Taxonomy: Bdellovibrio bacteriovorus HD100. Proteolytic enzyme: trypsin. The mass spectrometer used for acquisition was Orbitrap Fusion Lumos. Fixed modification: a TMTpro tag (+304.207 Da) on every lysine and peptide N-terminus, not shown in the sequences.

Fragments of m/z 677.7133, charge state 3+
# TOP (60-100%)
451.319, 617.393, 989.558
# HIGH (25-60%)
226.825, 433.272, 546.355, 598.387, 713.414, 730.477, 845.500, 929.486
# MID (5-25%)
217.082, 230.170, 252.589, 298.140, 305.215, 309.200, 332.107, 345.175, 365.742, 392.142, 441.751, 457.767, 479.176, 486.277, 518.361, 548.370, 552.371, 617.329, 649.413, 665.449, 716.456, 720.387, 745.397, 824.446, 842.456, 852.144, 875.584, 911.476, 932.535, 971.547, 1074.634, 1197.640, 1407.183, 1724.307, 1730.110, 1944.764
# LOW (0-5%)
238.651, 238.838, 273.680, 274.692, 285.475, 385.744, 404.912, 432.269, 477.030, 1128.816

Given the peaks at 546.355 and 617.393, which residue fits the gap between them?
The gap amounts to 71.038; the matching residue is alanine (A) at residue mass 71.037.

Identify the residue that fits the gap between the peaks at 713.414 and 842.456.
The peaks are 129.042 apart, matching glutamate (E) with residue mass 129.043.

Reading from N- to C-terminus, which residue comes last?
K (lysine).

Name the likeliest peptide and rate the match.
QIALDSGLSEDFK 99%

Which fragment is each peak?
y1 at 451.32 | y2 at 598.39 | y3 at 713.41 | y4 at 842.46 | y5 at 929.49 | b1 at 433.27 | b2 at 546.36 | b3 at 617.39 | b4 at 730.48 | b5 at 845.50 | b6 at 932.54 | b7 at 989.56 | y4-H2O at 824.45 | y5-H2O at 911.48 | b7-H2O at 971.55 | a2 at 518.36 | int. SE at 217.08 | int. SED at 332.11 | int. SGLS at 345.18 | int. EDF at 392.14 | int. SEDF at 479.18 | intact tag at 305.22

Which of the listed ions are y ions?
y1, y2, y3, y4 and y5.

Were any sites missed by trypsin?
Zero.

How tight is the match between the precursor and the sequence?
With a calculated m/z of 677.7133, the error comes to 0.0 ppm.